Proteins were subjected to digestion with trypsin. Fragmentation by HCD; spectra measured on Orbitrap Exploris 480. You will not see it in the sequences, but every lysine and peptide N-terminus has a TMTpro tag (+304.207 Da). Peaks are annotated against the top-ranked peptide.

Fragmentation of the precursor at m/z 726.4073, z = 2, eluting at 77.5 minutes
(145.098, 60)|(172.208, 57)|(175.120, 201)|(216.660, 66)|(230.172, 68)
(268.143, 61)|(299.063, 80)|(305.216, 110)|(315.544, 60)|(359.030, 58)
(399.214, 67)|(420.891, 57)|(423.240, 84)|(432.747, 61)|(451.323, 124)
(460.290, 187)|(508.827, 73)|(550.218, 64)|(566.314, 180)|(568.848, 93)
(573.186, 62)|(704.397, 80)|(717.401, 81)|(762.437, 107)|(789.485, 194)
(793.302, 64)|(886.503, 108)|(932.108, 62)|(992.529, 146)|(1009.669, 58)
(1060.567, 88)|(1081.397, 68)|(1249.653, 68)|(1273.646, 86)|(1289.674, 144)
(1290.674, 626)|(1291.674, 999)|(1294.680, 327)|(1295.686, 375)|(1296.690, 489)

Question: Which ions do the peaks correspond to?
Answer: 175.120 [y1], 460.290 [y4], 886.503 [y8], 1060.567 [y10], 566.314 [b3], 762.437 [b5], 992.529 [b7], 717.401 [prec-H2O(2+)], 305.216 [cleaved tag]

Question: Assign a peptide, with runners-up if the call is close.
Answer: SSSPVTELTAR (0.98)